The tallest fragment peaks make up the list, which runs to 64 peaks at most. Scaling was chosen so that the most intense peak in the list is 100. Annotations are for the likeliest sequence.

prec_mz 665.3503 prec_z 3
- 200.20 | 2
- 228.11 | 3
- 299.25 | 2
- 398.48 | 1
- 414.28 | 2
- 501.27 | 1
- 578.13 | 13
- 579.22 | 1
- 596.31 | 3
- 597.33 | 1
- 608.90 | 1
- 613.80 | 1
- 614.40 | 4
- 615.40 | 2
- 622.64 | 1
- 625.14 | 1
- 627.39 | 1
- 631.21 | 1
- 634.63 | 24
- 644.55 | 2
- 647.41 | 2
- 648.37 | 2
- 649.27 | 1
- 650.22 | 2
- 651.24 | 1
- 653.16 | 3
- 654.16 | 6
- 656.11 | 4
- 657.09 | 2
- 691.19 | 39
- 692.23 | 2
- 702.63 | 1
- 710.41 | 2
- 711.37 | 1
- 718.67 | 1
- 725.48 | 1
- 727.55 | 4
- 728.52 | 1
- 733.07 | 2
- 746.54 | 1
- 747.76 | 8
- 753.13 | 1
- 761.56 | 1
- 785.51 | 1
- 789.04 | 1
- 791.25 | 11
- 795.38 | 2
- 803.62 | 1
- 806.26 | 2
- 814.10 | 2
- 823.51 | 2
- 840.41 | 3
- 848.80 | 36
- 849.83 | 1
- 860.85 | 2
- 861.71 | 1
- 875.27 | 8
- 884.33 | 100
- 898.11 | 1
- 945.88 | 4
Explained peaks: 795.38 y6, 578.13 y9^2+, 634.63 y10^2+, 691.19 y11^2+, 747.76 y12^2+, 791.25 y13^2+, 848.80 y14^2+, 884.33 y15^2+, 228.11 b2, 299.25 b3, 614.40 b6, 727.55 b7, 840.41 b8, 650.22 b12^2+, 875.27 y15-H2O^2+, 596.31 b6-H2O, 200.20 a2, 597.33 b6-H2O isotope, 728.52 b7 isotope
Call: NLADSLIIPFDVRDYSR
Match confidence: 0.99
Other candidates: -
Mods: none; Error: +1.1 ppm; Cleavages seen: 9 of 16; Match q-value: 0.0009; Neutral mass: 1993.029 Da; Residues the ladder does not order: N1-L2, P9-D11, R13-R17

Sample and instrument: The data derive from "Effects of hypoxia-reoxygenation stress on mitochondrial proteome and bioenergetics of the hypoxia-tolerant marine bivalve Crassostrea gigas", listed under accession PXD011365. The sample derives from Magallana gigas. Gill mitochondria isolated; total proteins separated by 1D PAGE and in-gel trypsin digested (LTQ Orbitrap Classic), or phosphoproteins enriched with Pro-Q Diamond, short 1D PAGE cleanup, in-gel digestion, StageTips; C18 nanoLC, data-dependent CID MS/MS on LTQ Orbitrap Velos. Recorded for this sample: material: gill mitochondria. Enzyme used for proteolysis: trypsin. Fragmentation method: CID. Fragments were measured at unit resolution, so match them within 0.5 m/z.